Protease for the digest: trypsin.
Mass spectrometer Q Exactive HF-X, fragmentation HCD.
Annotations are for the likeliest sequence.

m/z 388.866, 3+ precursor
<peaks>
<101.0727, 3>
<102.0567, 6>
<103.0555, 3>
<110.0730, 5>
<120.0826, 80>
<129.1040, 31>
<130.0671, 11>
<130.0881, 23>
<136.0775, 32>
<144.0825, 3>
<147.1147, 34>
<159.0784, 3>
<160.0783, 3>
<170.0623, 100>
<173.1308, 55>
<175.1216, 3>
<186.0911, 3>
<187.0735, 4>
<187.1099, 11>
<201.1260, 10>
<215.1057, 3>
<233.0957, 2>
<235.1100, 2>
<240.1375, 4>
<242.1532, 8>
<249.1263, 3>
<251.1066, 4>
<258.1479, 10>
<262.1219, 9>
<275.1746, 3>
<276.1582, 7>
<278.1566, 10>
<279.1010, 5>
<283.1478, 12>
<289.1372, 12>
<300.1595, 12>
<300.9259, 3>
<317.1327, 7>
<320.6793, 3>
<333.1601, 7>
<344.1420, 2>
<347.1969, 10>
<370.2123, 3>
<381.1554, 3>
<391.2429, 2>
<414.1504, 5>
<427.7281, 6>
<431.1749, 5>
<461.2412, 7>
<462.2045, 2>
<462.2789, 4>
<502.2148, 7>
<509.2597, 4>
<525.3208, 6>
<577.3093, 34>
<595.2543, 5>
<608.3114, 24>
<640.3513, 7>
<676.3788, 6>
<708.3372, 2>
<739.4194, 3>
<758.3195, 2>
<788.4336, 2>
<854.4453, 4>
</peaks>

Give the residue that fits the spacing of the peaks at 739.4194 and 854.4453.
Difference 115.0259, in line with aspartate (D) (residue mass 115.0269).

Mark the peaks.
- 147.1147: y1
- 525.3208: y5
- 640.3513: y6
- 320.6793: y6^2
- 739.4194: y7
- 370.2123: y7^2
- 854.4453: y8
- 427.7281: y8^2
- 509.2597: y9^2
- 129.1040: y1-H2O
- 130.0881: y1-NH3
- 283.1478: a2
- 242.1532: internal GAI
- 381.1554: internal DHGA
- 110.0730: imm(H)
- 120.0826: imm(F)
- 136.0775: imm(Y)

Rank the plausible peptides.
FYDVDHGAIK [0.99]
Likely also present: TVDALMK, 2+, precursor 389.22. Ions: b2 201.1260, y2 278.1566, y3 391.2429, y4 462.2789, y5 577.3093, y6 676.3788